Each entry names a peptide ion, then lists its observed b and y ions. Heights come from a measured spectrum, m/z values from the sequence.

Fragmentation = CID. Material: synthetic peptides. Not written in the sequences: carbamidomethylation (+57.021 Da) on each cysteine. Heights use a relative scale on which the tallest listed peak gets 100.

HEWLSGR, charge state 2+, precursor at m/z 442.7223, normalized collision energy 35
#1 175.119 / 1 y1
#2 232.140 / 1 y2
#3 267.109 / 44 b2
#4 319.172 / 8 y3
#5 432.257 / 16 y4
#6 453.188 / 5 b3
#7 566.272 / 4 b4
#8 618.336 / 100 y5
#9 653.304 / 1 b5
#10 747.378 / 41 y6

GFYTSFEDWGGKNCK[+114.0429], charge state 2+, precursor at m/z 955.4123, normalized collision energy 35
#1 368.160 / 8 b3
#2 421.186 / 19 y2
#3 469.208 / 9 b4
#4 482.227 / 1 y7++
#5 535.229 / 22 y3
#6 539.740 / 2 y8++
#7 556.240 / 4 b5
#8 604.262 / 2 y9++
#9 663.324 / 18 y4
#10 677.796 / 4 y10++
#11 688.301 / 1 b12++
#12 703.309 / 17 b6
#13 720.346 / 42 y5
#14 721.312 / 15 y11++
#15 745.323 / 2 b13++
#16 771.836 / 29 y12++
#17 777.367 / 100 y6
#18 825.338 / 4 b14++
#19 832.351 / 10 b7
#20 853.367 / 41 y13++
#21 926.902 / 17 y14++
#22 947.378 / 5 b8
#23 963.447 / 48 y7
#24 1078.474 / 52 y8
#25 1133.457 / 24 b9
#26 1190.479 / 21 b10
#27 1207.516 / 47 y9
#28 1247.500 / 9 b11
#29 1354.584 / 31 y10
#30 1375.595 / 13 b12
#31 1441.616 / 25 y11
#32 1489.638 / 16 b13
#33 1542.664 / 7 y12
#34 1649.669 / 23 b14
#35 1705.728 / 1 y13

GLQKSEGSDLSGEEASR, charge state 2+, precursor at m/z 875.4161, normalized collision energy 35
#1 262.151 / 2 y2
#2 299.171 / 6 b3
#3 333.188 / 7 y3
#4 427.266 / 5 b4
#5 462.231 / 11 y4
#6 514.298 / 9 b5
#7 591.273 / 4 y5
#8 643.341 / 17 b6
#9 644.804 / 4 b13++
#10 648.295 / 20 y6
#11 700.362 / 4 b7
#12 726.334 / 34 y14++
#13 735.327 / 28 y7
#14 787.394 / 4 b8
#15 788.360 / 1 b16++
#16 790.363 / 17 y15++
#17 846.905 / 2 y16++
#18 848.411 / 58 y8
#19 902.421 / 21 b9
#20 963.438 / 17 y9
#21 1015.505 / 10 b10
#22 1050.470 / 16 y10
#23 1102.537 / 7 b11
#24 1107.491 / 69 y11
#25 1159.559 / 2 b12
#26 1236.534 / 38 y12
#27 1288.602 / 8 b13
#28 1323.566 / 100 y13
#29 1417.644 / 5 b14
#30 1451.661 / 16 y14
#31 1488.681 / 3 b15
#32 1575.713 / 1 b16

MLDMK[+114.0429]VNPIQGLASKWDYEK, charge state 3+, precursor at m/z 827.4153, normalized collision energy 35
#1 245.132 / 4 b2
#2 276.155 / 2 y2
#3 360.159 / 23 b3
#4 367.172 / 3 b5++
#5 370.666 / 2 y5++
#6 416.706 / 2 b6++
#7 439.219 / 15 y3
#8 473.728 / 7 b7++
#9 478.230 / 3 y7++
#10 491.199 / 6 b4
#11 513.748 / 6 y8++
#12 522.254 / 4 b8++
#13 554.246 / 10 y4
#14 570.290 / 10 y9++
#15 578.796 / 4 b9++
#16 598.801 / 8 y10++
#17 642.826 / 4 b10++
#18 662.830 / 10 y11++
#19 671.336 / 7 b11++
#20 719.372 / 9 y12++
#21 727.878 / 10 b12++
#22 733.337 / 31 b5
#23 740.325 / 36 y5
#24 763.397 / 19 b13++
#25 767.899 / 49 y13++
#26 832.406 / 9 b6
#27 868.420 / 10 y6
#28 870.960 / 4 b15++
#29 874.454 / 100 y15++
#30 946.448 / 14 b7
#31 955.452 / 24 y7
#32 964.000 / 3 b16++
#33 995.523 / 48 y16++
#34 1021.514 / 15 b17++
#35 1026.489 / 26 y8
#36 1043.501 / 3 b8
#37 1061.043 / 27 y17++
#38 1103.045 / 4 b18++
#39 1118.557 / 60 y18++
#40 1139.573 / 7 y9
#41 1156.585 / 8 b9
#42 1167.567 / 14 b19++
#43 1175.099 / 13 y19++
#44 1196.595 / 24 y10
#45 1284.644 / 3 b10
#46 1324.653 / 10 y11
#47 1341.665 / 2 b11
#48 1437.737 / 1 y12
#49 1454.749 / 2 b12
#50 1525.786 / 3 b13
#51 1534.790 / 4 y13
#52 1612.819 / 1 b14

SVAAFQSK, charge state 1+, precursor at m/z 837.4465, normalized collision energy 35
#1 234.145 / 1 y2
#2 258.145 / 8 b3
#3 329.182 / 15 b4
#4 362.203 / 28 y3
#5 476.250 / 19 b5
#6 509.272 / 69 y4
#7 580.309 / 55 y5
#8 604.309 / 13 b6
#9 651.346 / 100 y6
#10 691.341 / 18 b7
#11 750.414 / 3 y7

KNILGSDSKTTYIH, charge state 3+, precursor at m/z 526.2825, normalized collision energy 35
#1 156.077 / 9 y1
#2 216.616 / 6 y3++
#3 243.145 / 1 b2
#4 269.161 / 3 y2
#5 317.663 / 2 y5++
#6 356.229 / 4 b3
#7 381.711 / 3 y6++
#8 425.227 / 100 y7++
#9 432.224 / 4 y3
#10 469.313 / 8 b4
#11 472.264 / 3 b9++
#12 482.740 / 1 y8++
#13 533.272 / 6 y4
#14 554.767 / 13 y10++
#15 573.312 / 1 b11++
#16 611.309 / 12 y11++
#17 613.367 / 3 b6
#18 634.320 / 29 y5
#19 654.843 / 5 b12++
#20 667.851 / 20 y12++
#21 711.385 / 40 b13++
#22 724.873 / 89 y13++
#23 728.394 / 52 b7
#24 815.426 / 5 b8
#25 849.446 / 1 y7
#26 943.521 / 4 b9
#27 1108.527 / 2 y10
#28 1221.611 / 1 y11

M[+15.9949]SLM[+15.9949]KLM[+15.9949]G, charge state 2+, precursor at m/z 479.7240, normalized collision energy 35
#1 223.075 / 26 y2
#2 235.075 / 22 b2
#3 336.159 / 7 y3
#4 348.159 / 22 b3
#5 362.690 / 7 y6++
#6 368.690 / 8 b6++
#7 406.206 / 7 y7++
#8 442.208 / 100 b7++
#9 464.254 / 28 y4
#10 495.194 / 11 b4
#11 611.289 / 47 y5
#12 623.289 / 7 b5
#13 724.373 / 29 y6
#14 736.373 / 35 b6
#15 811.405 / 8 y7

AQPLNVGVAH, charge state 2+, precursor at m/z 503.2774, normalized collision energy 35
#1 200.103 / 31 b2
#2 326.182 / 1 y3
#3 383.204 / 3 y4
#4 403.730 / 67 y8++
#5 410.240 / 1 b4
#6 482.272 / 2 y5
#7 596.315 / 3 y6
#8 623.351 / 2 b6
#9 806.452 / 100 y8

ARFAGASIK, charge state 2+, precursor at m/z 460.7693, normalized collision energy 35
#1 147.113 / 27 y1
#2 228.146 / 6 b2
#3 238.147 / 2 y5++
#4 260.197 / 13 y2
#5 331.174 / 8 b7++
#6 347.229 / 12 y3
#7 375.214 / 3 b3
#8 387.716 / 1 b8++
#9 418.266 / 4 y4
#10 425.251 / 3 y8++
#11 446.251 / 12 b4
#12 475.287 / 6 y5
#13 503.272 / 5 b5
#14 546.325 / 10 y6
#15 574.310 / 22 b6
#16 661.342 / 76 b7
#17 693.393 / 22 y7
#18 774.426 / 100 b8

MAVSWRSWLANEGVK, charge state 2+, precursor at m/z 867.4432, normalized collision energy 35
#1 246.181 / 1 y2
#2 302.153 / 9 b3
#3 303.203 / 32 y3
#4 365.708 / 1 y7++
#5 389.185 / 4 b4
#6 409.703 / 2 b7++
#7 432.245 / 16 y4
#8 458.748 / 3 y8++
#9 502.264 / 2 y9++
#10 546.288 / 33 y5
#11 559.284 / 5 b9++
#12 575.265 / 4 b5
#13 580.315 / 3 y10++
#14 594.803 / 3 b10++
#15 617.325 / 59 y6
#16 651.824 / 5 b11++
#17 673.354 / 12 y11++
#18 716.870 / 50 y12++
#19 730.409 / 39 y7
#20 731.366 / 49 b6
#21 744.856 / 13 b13++
#22 766.404 / 33 y13++
#23 794.390 / 12 b14++
#24 801.923 / 15 y14++
#25 818.398 / 20 b7
#26 916.489 / 16 y8
#27 1003.521 / 36 y9
#28 1004.477 / 65 b8
#29 1117.561 / 95 b9
#30 1159.622 / 13 y10
#31 1188.598 / 100 b10
#32 1302.641 / 36 b11
#33 1345.701 / 9 y11
#34 1431.684 / 73 b12
#35 1432.733 / 73 y12
#36 1488.705 / 30 b13
#37 1531.802 / 3 y13
#38 1587.774 / 51 b14

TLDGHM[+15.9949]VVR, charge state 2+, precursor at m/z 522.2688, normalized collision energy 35
#1 175.119 / 8 y1
#2 215.139 / 16 b2
#3 274.187 / 7 y2
#4 329.179 / 9 y5++
#5 330.166 / 8 b3
#6 357.689 / 24 y6++
#7 373.256 / 10 y3
#8 387.187 / 1 b4
#9 415.203 / 100 y7++
#10 471.745 / 15 y8++
#11 657.350 / 10 y5
#12 671.282 / 5 b6
#13 714.372 / 26 y6
#14 770.350 / 4 b7
#15 829.398 / 72 y7
#16 869.419 / 13 b8

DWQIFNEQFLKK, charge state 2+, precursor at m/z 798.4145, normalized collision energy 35
#1 275.208 / 6 y2
#2 302.114 / 15 b2
#3 388.292 / 4 y3
#4 430.172 / 30 b3
#5 527.290 / 1 y8++
#6 535.360 / 12 y4
#7 543.256 / 17 b4
#8 583.832 / 5 y9++
#9 647.861 / 25 y10++
#10 663.419 / 15 y5
#11 690.325 / 6 b5
#12 740.901 / 68 y11++
#13 792.461 / 4 y6
#14 906.504 / 41 y7
#15 933.410 / 9 b7
#16 1053.573 / 100 y8
#17 1061.469 / 3 b8
#18 1166.657 / 54 y9
#19 1208.537 / 6 b9
#20 1294.715 / 9 y10
#21 1321.621 / 11 b10
#22 1449.716 / 2 b11